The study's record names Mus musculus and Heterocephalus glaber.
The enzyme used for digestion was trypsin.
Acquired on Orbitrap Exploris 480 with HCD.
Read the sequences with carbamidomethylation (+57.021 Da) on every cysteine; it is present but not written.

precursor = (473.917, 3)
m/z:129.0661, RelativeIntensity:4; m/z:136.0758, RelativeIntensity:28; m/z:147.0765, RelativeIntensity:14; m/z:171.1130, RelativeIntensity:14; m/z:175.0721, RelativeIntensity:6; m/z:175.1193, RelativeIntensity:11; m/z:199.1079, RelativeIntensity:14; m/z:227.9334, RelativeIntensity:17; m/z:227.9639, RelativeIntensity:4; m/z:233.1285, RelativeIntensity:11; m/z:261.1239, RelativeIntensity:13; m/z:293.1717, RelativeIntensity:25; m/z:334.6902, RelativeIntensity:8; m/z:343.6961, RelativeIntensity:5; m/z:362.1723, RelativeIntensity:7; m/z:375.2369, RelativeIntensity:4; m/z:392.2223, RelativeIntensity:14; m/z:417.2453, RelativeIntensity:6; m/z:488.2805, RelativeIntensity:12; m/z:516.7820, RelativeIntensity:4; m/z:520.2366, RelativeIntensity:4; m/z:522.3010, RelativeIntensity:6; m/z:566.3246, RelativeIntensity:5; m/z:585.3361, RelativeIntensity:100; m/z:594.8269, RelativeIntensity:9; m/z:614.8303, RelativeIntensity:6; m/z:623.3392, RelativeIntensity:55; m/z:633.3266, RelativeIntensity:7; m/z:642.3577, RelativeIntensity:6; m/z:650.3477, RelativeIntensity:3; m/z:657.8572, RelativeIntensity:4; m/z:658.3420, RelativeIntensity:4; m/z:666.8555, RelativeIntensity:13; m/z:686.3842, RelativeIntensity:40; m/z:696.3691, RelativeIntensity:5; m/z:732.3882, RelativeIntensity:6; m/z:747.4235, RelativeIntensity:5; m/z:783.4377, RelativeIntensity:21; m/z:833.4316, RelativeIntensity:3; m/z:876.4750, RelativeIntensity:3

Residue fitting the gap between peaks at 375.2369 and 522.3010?
The distance between the peaks is 147.0641, which fits the residue mass of phenylalanine (F), 147.0684.

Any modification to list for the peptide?
No, there is none to report.

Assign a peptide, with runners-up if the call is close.
SSGGVREPQFISR (prob. 99%)

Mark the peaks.
175.1193 -> y1; 375.2369 -> y3; 522.3010 -> y4; 747.4235 -> y6; 516.7820 -> y8++; 566.3246 -> y9++; 594.8269 -> y10++; 623.3392 -> y11++; 666.8555 -> y12++; 175.0721 -> b2; 633.3266 -> y5-NH3; 614.8303 -> y11-NH3++; 657.8572 -> y12-H2O++; 658.3420 -> y12-NH3++; 147.0765 -> a2
Apparently also in the isolation window: YPTPALER, charge 2, m/z 473.75; its peaks: 261.1239 -> b2; 362.1723 -> b3; 417.2453 -> y3; 488.2805 -> y4; 585.3361 -> y5; 686.3842 -> y6; 783.4377 -> y7